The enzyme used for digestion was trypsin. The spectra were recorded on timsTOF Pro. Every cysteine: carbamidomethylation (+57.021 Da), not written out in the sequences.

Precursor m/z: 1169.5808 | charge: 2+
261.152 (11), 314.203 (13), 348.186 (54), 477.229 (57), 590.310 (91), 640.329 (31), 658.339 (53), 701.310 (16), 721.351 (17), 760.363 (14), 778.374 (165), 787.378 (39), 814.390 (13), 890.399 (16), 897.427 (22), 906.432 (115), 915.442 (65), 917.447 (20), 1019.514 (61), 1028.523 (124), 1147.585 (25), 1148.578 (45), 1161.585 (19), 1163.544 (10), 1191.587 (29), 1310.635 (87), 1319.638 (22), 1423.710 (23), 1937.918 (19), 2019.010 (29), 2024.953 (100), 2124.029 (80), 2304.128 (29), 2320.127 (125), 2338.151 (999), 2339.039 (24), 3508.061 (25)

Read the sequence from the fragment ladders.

The neutral mass is 2337.147 Da for the 2+ precursor at m/z 1169.5808.

We read the y series from the C-terminus, starting from water plus a proton (19.018):
y2 261.152: +242.134 = a gap (could be E + L/I, or K + N, in either order)
y3 348.186: +87.034 = S
y4 477.229: +129.043 = E
y5 590.310: +113.081 = L/I
y6 721.351: +131.041 = M
y7 778.374: +57.023 = G
y8 906.432: +128.058 = Q
y9 1019.514: +113.082 = L/I
y10 1147.585: +128.071 = Q
y11 1310.635: +163.050 = Y
y12 1423.710: +113.075 = L/I
y 1937.918: +514.208 = residues not identified by this step
y 2024.953: +87.035 = S
y 2124.029: +99.076 = V
Mass difference, last y ion to MH+: 214.13 = a gap (could be L/I + T, in either order)

b ladder, read from the N-terminal end, beginning with a proton (1.007):
b 314.203: +313.196 = residues not identified by this step
b 658.339: +344.136 = residues not identified by this step
b 787.378: +129.039 = E
b 915.442: +128.064 = Q
b 1028.523: +113.081 = L/I
b 1191.587: +163.064 = Y
b 1319.638: +128.051 = Q

Given the precursor mass, the b ion at 658.339 and the y ion at 1937.918 break bonds that are 257.10 apart: a gap (could be C(+57.02) + P, or E + Q, in either order)

The steps fix [214.13]VS[257.10]EQLYQLQGMLES[242.134], where a mass stands for residues that they leave open. Any L could be I.

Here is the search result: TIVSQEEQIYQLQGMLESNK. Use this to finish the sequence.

214.13 = TI (calculated 214.132)
257.10 = QE (calculated 257.101)
242.134 = NK (calculated 242.138)
The whole peptide comes to 2337.152 Da, against 2337.147 measured.

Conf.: 99%
Identified fragments: {"y2": 261.152, "b3": 314.203, "y3": 348.186, "y4": 477.229, "y5": 590.310, "b6-18": 640.329, "b6": 658.339, "y6": 721.351, "y7-18": 760.363, "y7": 778.374, "b7": 787.378, "b8-18": 897.427, "y8": 906.432, "b8": 915.442, "y9": 1019.514, "b9": 1028.523, "y10": 1147.585, "b10": 1191.587, "y11": 1310.635, "b11": 1319.638, "y12": 1423.710, "y16": 1937.918, "y17": 2024.953, "y18": 2124.029, "precursor": 2338.151}